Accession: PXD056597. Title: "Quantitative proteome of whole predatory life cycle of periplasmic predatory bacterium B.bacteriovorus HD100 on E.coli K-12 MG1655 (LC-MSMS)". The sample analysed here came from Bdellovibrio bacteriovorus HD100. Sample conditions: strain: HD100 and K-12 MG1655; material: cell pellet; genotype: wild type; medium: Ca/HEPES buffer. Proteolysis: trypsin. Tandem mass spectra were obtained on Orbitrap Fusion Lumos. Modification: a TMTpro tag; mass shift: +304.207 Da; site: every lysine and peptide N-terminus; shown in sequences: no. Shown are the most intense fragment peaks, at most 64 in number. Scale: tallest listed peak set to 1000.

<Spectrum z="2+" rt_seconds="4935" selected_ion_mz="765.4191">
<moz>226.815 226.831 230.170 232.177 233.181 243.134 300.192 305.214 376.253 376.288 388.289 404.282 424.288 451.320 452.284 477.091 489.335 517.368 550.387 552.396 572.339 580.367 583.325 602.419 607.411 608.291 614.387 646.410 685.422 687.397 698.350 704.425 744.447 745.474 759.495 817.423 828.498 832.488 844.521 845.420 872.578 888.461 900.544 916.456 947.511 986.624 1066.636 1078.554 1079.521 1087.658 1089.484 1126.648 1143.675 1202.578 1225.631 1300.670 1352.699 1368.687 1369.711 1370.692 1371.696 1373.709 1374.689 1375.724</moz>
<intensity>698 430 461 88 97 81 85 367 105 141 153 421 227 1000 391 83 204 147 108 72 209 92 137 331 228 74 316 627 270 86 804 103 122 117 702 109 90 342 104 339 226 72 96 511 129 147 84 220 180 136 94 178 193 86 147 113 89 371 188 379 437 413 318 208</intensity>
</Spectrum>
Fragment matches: 451.320 = y1+ +K, 614.387 = y2+ +Y, 685.422 = y3+ +A, 832.488 = y4+ +F, 947.511 = y5+ +D, 1078.554 = y6+ +M, 452.284 = b1+ +F, 583.325 = b2+ +M, 698.350 = b3+ +D, 845.420 = b4+ +F, 916.456 = b5+ +A, 1079.521 = b6+ +Y, 424.288 = a1+, 817.423 = a4+, 888.461 = a5+, 305.214 = cleaved tag
Ranked matches:
- FMDFAYK: 99%
Modified residues: only the fixed ones
Chemical formula: C61[13C]14H110N10[15N]4O17S
Share of listed intensity explained: 35%
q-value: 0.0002
Protein: Transcriptional regulator (lysR, Q6MP58)